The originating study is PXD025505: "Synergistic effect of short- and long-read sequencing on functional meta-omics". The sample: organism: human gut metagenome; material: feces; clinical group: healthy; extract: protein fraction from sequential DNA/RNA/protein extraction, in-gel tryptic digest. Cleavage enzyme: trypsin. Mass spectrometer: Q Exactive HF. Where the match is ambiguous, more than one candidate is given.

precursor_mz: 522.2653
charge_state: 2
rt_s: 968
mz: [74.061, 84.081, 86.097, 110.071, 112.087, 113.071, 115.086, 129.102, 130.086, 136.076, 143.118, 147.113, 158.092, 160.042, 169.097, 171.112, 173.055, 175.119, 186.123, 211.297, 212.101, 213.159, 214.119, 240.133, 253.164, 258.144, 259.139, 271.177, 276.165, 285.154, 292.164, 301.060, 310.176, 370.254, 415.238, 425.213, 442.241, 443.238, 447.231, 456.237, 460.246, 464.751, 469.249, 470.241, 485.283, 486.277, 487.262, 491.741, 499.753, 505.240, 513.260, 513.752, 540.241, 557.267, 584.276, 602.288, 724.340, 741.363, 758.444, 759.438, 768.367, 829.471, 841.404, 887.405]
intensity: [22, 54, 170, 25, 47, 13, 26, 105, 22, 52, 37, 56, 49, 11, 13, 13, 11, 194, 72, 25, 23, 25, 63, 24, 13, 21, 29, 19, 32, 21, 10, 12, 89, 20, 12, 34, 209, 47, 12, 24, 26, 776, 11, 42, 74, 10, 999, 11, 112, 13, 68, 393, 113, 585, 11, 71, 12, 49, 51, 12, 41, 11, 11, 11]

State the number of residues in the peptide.
It contains 9 residues.

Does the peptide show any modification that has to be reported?
Yes, report deamidation on N1.

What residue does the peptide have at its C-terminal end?
It is arginine (R).

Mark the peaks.
74.06,imm T
86.10,imm L/I
112.09,imm R-NH3
143.12,int GL-CO
158.09,y1-NH3
171.11,int GL
173.06,b2
175.12,y1
212.10,int PN
258.14,a3
259.14,y2-NH3
276.17,y2
425.21,b4-NH3
442.24,b4
456.24,y8-NH3++
464.75,y8++
469.25,y4-H2O
487.26,y4
513.26,precursor-H2O++
513.75,precursor-NH3++
540.24,b5-NH3
557.27,b5
584.28,y5-H2O
602.29,y5
741.36,y6-NH3
768.37,b7

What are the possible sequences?
N[Deamidated]GLRDPNTR, 99%

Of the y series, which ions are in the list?
y1, y2, y4, y5 and y8.

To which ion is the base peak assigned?
m/z 487.262 corresponds to y4, i.e. the last 4 residues (PNTR), charge 1+.

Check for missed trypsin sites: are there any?
The chain stayed uncut after R4, which makes 1.